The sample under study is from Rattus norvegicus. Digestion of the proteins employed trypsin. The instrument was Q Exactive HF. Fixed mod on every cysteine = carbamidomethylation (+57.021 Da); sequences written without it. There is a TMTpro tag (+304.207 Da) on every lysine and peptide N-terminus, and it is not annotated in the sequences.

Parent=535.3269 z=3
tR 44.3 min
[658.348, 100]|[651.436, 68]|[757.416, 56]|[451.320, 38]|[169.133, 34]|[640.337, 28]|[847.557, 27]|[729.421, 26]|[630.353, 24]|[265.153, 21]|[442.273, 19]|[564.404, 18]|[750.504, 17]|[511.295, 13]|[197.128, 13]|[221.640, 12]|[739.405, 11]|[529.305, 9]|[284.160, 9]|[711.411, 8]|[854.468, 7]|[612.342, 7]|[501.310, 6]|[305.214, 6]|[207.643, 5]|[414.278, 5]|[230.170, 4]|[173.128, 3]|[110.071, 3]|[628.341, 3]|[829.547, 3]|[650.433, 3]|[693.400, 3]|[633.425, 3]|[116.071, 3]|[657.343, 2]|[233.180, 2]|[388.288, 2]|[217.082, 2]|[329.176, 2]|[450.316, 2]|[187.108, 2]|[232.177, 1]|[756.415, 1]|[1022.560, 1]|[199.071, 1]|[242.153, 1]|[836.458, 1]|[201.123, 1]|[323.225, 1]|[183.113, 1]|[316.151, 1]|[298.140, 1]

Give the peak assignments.
451.320 = y1 +K | 564.404 = y2 +L | 651.436 = y3 +S | 750.504 = y4 +V | 847.557 = y5 +P | 442.273 = b1 +H | 221.640 = b1²⁺ | 529.305 = b2 +S | 265.153 = b2²⁺ | 658.348 = b3 +E | 757.416 = b4 +V | 854.468 = b5 +P | 633.425 = y3-H2O | 829.547 = y5-H2O | 511.295 = b2-H2O | 640.337 = b3-H2O | 739.405 = b4-H2O | 836.458 = b5-H2O | 1022.560 = b7-H2O | 414.278 = a1 | 501.310 = a2 | 630.353 = a3 | 729.421 = a4 | 169.133 = internal-VP-CO | 173.128 = internal-SL-CO | 183.113 = internal-SL-H2O | 187.108 = internal-VS | 197.128 = internal-VP | 199.071 = internal-SE-H2O | 201.123 = internal-SL | 217.082 = internal-SE | 284.160 = internal-PVS | 298.140 = internal-SEV-H2O | 316.151 = internal-SEV | 110.071 = immonium H | 305.214 = whole tag

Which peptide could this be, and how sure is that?
HSEVPVSLK
Match confidence: 0.99
Not ruled out: none

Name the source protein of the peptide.
Spectrin beta chain (Sptbn1, A6JQC5), residues 2249 to 2257.

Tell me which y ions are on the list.
y1, y2, y3, y4 and y5.

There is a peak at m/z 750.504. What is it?
The peak at m/z 750.504 comes from y4, that is, the last 4 residues (VSLK), charge 1+.

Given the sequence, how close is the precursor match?
Calc. m/z 535.3270, error -0.1 ppm.